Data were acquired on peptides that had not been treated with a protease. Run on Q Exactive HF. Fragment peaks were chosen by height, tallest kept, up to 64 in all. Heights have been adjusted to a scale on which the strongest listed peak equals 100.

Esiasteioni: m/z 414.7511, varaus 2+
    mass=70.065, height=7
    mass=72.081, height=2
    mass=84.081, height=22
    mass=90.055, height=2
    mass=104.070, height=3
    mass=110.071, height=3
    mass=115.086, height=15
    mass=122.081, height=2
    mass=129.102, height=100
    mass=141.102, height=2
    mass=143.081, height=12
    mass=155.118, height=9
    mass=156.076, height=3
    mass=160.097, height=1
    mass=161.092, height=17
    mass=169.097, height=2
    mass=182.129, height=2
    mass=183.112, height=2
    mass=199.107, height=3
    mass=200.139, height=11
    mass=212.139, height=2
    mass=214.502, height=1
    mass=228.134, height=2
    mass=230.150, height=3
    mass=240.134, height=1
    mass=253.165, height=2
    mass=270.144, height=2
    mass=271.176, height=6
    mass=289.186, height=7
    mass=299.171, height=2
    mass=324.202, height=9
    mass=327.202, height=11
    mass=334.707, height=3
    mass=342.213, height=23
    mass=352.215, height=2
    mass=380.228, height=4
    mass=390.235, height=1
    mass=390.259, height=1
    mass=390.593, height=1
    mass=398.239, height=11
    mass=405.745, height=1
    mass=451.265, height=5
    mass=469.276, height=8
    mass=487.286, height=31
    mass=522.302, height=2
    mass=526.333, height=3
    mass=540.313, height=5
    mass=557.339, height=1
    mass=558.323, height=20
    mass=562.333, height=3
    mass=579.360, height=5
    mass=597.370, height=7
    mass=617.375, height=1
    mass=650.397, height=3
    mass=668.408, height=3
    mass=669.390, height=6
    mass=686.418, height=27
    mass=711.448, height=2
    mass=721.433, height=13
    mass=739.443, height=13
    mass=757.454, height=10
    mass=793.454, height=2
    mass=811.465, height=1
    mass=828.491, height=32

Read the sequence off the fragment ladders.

For the precursor at m/z 414.7511 in charge state 2+, the neutral mass is 827.488 Da.

y series, read from the C-terminus, beginning at water plus a proton (19.018):
y1 90.055: +71.037 = A
y2 161.092: +71.037 = A
y3 289.186: +128.094 = K
y4 390.235: +101.049 = T
y5 487.286: +97.051 = P
y6 558.323: +71.037 = A
y7 686.418: +128.095 = K
y8 757.454: +71.036 = A
Step from the final y ion to the whole peptide (MH+): 71.04 = A

Stepping through the b ions from the N-terminus, beginning from a proton (1.007):
b2 143.081: +142.074 = perhaps A + A
b3 271.176: +128.095 = K
b4 342.213: +71.037 = A
b6 540.313: +198.100 = a gap that could be P + T
b7 668.408: +128.095 = K
b8 739.443: +71.035 = A
Gap from the last b ion to MH+ - H2O: 71.04 = A

AAKAPTKAA matches; calculated mass 827.487 Da.

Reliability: 99%
Matched peaks: 90.055 (y1), 161.092 (y2), 289.186 (y3), 390.235 (y4), 487.286 (y5), 558.323 (y6), 686.418 (y7), 757.454 (y8), 143.081 (b2), 271.176 (b3), 342.213 (b4), 540.313 (b6), 668.408 (b7), 334.707 (b7++), 739.443 (b8), 469.276 (y5-H2O), 669.390 (y7-NH3), 253.165 (b3-H2O), 324.202 (b4-H2O), 522.302 (b6-H2O), 650.397 (b7-H2O), 721.433 (b8-H2O), 115.086 (a2), 711.448 (a8), 405.745 (precursor-H2O++), 828.491 (precursor), 141.102 (internal AP-CO), 169.097 (internal AP), 199.107 (internal PT), 200.139 (internal AK), 212.139 (internal TK-H2O), 230.150 (internal TK), 270.144 (internal APT), 327.202 (internal PTK), 398.239 (internal KAPT), 70.065 (imm P), 84.081 (imm K-NH3)